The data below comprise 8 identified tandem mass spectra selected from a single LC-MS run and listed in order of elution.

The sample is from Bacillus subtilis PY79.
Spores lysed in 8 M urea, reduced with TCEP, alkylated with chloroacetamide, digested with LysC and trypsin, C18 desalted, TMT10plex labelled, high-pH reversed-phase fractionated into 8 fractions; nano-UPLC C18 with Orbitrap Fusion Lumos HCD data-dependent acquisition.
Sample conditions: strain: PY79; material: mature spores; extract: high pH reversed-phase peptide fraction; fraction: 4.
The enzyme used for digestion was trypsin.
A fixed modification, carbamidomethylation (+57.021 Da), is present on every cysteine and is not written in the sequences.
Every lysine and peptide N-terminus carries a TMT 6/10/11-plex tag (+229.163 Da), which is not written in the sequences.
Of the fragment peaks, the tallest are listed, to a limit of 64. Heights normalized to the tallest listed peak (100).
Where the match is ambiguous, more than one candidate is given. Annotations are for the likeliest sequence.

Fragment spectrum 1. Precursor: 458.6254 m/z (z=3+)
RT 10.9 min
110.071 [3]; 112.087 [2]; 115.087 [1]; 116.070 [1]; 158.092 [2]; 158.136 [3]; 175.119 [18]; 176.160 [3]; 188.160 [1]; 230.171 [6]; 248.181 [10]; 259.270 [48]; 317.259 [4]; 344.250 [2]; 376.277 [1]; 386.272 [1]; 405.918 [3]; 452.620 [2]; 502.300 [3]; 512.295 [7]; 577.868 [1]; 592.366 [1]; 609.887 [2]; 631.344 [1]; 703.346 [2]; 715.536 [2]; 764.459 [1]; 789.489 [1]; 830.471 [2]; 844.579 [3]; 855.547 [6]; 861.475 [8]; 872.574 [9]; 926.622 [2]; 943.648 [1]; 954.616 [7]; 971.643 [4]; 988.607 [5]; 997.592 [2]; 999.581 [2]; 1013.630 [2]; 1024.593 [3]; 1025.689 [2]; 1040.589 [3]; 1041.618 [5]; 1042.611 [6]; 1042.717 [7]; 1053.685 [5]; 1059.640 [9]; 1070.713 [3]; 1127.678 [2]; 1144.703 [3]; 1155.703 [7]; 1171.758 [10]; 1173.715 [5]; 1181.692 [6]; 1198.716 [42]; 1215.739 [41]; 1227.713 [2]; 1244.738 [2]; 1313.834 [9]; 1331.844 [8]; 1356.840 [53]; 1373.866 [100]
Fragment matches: prec 1373.866, y1 175.119, b3 872.574, a5 1042.717, b4-NH3 954.616, tag ion 230.171, b3-NH3 855.547, b5-NH3 1053.685, y6 988.607, b4 971.643, y4 502.300, b5 1070.713, a3 844.579, y1-NH3 158.092, prec-H2O^3+ 452.620, imm R-NH3 112.087, a2 715.536, a4 943.648, y5 631.344, b1 386.272
Best hit: RKEVVER
Reliability: 0.90
Not ruled out: none
Modifications: only the fixed ones
Formula: C54[13C]8H110N16[15N]2O16

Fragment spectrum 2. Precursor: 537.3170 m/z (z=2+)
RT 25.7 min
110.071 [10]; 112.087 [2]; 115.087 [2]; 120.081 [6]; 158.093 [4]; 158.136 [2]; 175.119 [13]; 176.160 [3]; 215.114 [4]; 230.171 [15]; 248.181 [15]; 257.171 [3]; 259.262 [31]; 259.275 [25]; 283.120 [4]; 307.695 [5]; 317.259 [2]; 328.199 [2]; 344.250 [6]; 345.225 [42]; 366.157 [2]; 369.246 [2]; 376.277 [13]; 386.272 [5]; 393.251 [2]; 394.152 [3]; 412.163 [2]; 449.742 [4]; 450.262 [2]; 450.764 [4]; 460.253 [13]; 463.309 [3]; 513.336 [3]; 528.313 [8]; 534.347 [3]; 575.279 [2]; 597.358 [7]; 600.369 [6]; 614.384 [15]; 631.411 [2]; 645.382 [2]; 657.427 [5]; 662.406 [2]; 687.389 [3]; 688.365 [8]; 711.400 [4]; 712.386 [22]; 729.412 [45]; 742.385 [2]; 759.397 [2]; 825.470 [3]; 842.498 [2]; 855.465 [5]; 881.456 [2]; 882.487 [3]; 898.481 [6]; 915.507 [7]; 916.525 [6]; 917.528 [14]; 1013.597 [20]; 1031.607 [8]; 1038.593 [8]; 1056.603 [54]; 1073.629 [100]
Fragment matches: prec 1073.629, b4 729.412, y3 345.225, b4-NH3 712.386, tag ion 230.171, b3 614.384, y4 460.253, y1 175.119, prec-H2O^2+ 528.313, y6 688.365, b3-NH3 597.358, b1 386.272, b4-H2O 711.400, y1-NH3 158.093, y2-NH3 215.114, b5-NH3 825.470, b6-NH3 882.487, y3-NH3 328.199, imm R-NH3 112.087, b5 842.498, b6^2+ 450.262, y5 575.279
Best hit: RIDDLGR
Reliability: 0.99
Not ruled out: none
Modifications: only the fixed ones
Formula: C42[13C]4H81N14[15N]O14

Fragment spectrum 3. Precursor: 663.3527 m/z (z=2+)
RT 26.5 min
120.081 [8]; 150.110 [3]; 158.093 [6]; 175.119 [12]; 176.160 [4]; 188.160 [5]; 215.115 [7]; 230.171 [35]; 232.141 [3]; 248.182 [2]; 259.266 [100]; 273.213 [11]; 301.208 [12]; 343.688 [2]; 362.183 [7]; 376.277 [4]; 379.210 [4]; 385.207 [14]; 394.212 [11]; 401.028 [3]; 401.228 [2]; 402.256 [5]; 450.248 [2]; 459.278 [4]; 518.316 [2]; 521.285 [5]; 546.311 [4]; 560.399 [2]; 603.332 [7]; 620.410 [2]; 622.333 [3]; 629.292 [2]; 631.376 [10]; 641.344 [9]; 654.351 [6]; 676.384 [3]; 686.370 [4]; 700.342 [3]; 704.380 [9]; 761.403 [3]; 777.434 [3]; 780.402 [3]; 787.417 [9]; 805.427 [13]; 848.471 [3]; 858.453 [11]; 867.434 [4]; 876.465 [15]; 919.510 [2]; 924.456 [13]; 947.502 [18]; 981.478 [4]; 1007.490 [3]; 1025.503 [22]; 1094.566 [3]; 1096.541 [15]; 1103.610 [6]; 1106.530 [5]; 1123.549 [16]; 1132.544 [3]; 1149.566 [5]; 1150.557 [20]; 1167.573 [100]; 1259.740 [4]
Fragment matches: tag ion 230.171, y11 1025.503, b9 947.502, b8 876.465, b7 805.427, y10 924.456, y1 175.119, b1 301.208, a1 273.213, b8-H2O 858.453, b7-H2O 787.417, b6 704.380, imm F 120.081, b5 603.332, y3-NH3 362.183, y2-NH3 215.115, prec-H2O^2+ 654.351, y1-NH3 158.093, b2 402.256, y5 521.285, b4 546.311, y3 379.210, b6-H2O 686.370, y9 867.434, b3 459.278, y8 780.402, a6 676.384, y11-H2O 1007.490, b10 1094.566, y2 232.141, y6 622.333, a7 777.434, a8 848.471, a9 919.510, y4 450.248, a4 518.316
Best hit: ATGSGTTAAFGR
Reliability: 0.99
Not ruled out: none
Modifications: only the fixed ones
Formula: C53[13C]4H93N16[15N]O19

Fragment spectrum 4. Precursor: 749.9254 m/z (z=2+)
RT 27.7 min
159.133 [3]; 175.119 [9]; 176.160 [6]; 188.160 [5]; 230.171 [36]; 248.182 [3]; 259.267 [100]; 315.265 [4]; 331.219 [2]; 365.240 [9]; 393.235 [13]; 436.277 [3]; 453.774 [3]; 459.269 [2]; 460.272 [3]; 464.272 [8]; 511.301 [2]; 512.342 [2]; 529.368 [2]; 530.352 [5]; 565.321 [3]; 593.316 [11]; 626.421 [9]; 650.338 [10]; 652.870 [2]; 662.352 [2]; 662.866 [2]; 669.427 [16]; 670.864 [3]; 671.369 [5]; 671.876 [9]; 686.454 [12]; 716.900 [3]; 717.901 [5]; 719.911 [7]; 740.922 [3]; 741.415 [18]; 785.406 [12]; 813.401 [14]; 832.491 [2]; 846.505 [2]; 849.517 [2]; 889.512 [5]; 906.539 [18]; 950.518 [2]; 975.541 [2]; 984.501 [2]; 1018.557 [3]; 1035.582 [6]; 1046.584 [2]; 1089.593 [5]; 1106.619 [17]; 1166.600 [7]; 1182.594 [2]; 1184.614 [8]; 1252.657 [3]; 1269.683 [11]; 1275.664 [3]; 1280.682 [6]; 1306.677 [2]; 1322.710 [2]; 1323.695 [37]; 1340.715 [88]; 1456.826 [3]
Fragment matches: tag ion 230.171, y6 906.539, prec-NH3^2+ 741.415, y8 1106.619, y4-NH3 669.427, b5 813.401, b1 393.235, y4 686.454, a5 785.406, b3 593.316, b4 650.338, y1 175.119, a1 365.240, b2 464.272, y7 1035.582, y8-NH3 1089.593, y6-NH3 889.512, a3 565.321, y6^2+ 453.774, y7-NH3 1018.557, prec-H2O^2+ 740.922, a2 436.277, b8^2+ 662.866, int PGK 512.342, y5 849.517, y5-NH3 832.491
Best hit: YAEGYPGKR
Reliability: 0.99
Not ruled out: none
Modifications: only the fixed ones
Formula: C63[13C]8H109N15[15N]2O18

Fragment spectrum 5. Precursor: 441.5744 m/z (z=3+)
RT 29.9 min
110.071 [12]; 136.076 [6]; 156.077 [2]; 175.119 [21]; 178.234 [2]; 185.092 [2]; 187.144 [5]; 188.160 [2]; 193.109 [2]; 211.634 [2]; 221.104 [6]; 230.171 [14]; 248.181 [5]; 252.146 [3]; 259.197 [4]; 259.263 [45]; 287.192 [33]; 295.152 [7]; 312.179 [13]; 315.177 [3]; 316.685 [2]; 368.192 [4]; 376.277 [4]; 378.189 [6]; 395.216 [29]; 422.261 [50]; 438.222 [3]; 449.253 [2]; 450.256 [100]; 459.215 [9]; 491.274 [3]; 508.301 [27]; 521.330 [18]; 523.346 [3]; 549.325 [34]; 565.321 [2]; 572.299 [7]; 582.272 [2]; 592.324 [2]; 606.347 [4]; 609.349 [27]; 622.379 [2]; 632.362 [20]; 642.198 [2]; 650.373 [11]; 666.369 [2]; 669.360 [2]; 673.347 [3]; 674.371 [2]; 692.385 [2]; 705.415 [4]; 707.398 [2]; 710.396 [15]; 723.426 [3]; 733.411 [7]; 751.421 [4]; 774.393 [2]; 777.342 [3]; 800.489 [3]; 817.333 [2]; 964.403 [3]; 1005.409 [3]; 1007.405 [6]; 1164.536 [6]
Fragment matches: b2 450.256, a2 422.261, b3 549.325, b1 287.192, y3-CH4SO 395.216, y5-CH4SO 609.349, y4-CH4SO 508.301, y1 175.119, b4-H2O 632.362, a3 521.330, y6-CH4SO 710.396, tag ion 230.171, y2 312.179, imm H 110.071, b4 650.373, y3 459.215, y4 572.299, y2-NH3 295.152, b5-H2O 733.411, imm Y 136.076, b5 751.421, a1 259.197, y5 673.347, a5 723.426, y6 774.393, a4 622.379
Best hit: GYVTTLM[+15.9949]HR
Reliability: 0.99
Not ruled out: none
Modifications: oxidation on M7
Formula: C55[13C]4H96N15[15N]O16S

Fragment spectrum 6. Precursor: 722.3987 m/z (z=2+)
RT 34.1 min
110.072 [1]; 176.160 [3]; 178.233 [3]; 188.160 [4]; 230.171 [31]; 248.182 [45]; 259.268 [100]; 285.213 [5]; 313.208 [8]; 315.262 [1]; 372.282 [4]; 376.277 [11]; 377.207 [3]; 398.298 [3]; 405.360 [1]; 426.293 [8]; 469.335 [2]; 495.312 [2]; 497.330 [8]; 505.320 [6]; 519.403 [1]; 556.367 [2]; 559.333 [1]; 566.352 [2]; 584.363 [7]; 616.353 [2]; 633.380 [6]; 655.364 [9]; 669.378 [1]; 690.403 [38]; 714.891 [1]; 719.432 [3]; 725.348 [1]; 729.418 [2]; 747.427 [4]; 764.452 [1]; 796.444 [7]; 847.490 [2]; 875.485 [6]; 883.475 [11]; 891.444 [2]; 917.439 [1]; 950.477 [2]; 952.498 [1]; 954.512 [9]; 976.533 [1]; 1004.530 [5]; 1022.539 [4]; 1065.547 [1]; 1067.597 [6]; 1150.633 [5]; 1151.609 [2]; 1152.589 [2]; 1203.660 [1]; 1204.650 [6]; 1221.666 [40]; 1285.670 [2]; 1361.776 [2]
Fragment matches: prec-CH4SO^2+ 690.403, tag ion 230.171, y5 883.475, y1 376.277, y6 954.512, b2-CH4SO 426.293, b3-CH4SO 497.330, b4-CH4SO 584.363, y4 796.444, y2 505.320, y7 1067.597, b6-CH4SO 875.485, y3 633.380, b7-CH4SO 1004.530, b5-CH4SO 747.427, b1 377.207, y3-NH3 616.353
Best hit: M[+15.9949]LASYQEK
Reliability: 0.90
Not ruled out: none
Modifications: oxidation on M1
Formula: C58[13C]8H108N12[15N]2O19S

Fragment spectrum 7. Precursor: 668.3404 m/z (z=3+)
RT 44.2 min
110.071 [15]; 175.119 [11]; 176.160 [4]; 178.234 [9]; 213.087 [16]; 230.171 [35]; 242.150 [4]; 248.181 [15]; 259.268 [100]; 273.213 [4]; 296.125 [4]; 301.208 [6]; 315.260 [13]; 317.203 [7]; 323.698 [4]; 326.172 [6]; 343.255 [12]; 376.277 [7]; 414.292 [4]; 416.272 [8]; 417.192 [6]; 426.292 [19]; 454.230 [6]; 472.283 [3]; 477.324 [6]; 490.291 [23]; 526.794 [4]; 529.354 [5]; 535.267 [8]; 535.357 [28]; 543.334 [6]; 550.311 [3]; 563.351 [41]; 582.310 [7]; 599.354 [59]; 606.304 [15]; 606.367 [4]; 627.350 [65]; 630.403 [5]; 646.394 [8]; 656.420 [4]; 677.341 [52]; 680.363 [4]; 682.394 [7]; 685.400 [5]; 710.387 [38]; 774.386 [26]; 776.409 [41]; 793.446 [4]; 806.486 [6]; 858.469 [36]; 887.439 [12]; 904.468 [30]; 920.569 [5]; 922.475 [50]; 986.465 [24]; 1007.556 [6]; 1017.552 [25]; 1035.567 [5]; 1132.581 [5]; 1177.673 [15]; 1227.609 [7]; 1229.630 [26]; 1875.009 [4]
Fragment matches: b3 627.350, a3 599.354, y6 677.341, y7 776.409, b3-CH4SO 563.351, b4-CH4SO 710.387, tag ion 230.171, y8 904.468, y11 1229.630, b4 774.386, y9 1017.552, b6 986.465, b2 490.291, b2-CH4SO 426.292, int PD 213.087, y5 606.304, imm H 110.071, a1 315.260, y8-NH3 887.439, b1 343.255, y1 175.119, y4 535.267, b8 1227.609, int PDLQ 454.230, y3-NH3 417.192, int PDL 326.172, y10 1132.581, int LQ 242.150, b2-H2O 472.283
Best hit: IM[+15.9949]HM[+15.9949]PDLQVAATCVR
Reliability: 0.99
Not ruled out: none
Modifications: oxidation on M2 and oxidation on M4
Formula: C81[13C]4H144N23[15N]O25S3

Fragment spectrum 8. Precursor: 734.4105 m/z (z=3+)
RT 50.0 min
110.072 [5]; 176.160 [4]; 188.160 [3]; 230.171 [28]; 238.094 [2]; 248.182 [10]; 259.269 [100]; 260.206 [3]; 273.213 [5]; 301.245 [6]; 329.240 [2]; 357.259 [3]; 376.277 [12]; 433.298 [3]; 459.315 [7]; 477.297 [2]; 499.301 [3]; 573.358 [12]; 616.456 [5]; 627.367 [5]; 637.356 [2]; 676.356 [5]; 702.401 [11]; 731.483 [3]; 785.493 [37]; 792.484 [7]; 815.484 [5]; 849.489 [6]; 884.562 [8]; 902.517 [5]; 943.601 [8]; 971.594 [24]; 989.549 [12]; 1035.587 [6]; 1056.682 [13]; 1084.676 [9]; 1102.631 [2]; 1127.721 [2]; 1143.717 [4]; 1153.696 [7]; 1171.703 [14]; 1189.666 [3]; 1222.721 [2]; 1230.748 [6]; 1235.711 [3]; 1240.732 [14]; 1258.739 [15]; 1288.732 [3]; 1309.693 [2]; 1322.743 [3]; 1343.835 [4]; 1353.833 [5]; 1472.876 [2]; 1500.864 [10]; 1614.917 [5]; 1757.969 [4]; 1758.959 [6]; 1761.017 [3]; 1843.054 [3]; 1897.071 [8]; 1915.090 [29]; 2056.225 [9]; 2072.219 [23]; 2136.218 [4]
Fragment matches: b3-CH4SO 785.493, tag ion 230.171, b5-CH4SO 971.594, b8-CH4SO 1258.739, y3-CH4SO 573.358, y1 376.277, y7-CH4SO 989.549, y4-CH4SO 702.401, b10-CH4SO 1500.864, b6-CH4SO 1084.676, b4-CH4SO 884.562, y2-CH4SO 459.315, b3 849.489, b5 1035.587, y6-CH4SO 902.517, b11-CH4SO 1614.917, y5-CH4SO 815.484, y9-CH4SO 1189.666, b7 1235.711, y10-CH4SO 1288.732, y12-CH4SO 1761.017, b8 1322.743, y3 637.356, y8-CH4SO 1102.631
Best hit: M[+15.9949]KDVSISSLENM[+15.9949]K
Reliability: 0.90
Not ruled out: none
Modifications: oxidation on M1 and oxidation on M12
Formula: C85[13C]12H168N19[15N]3O30S2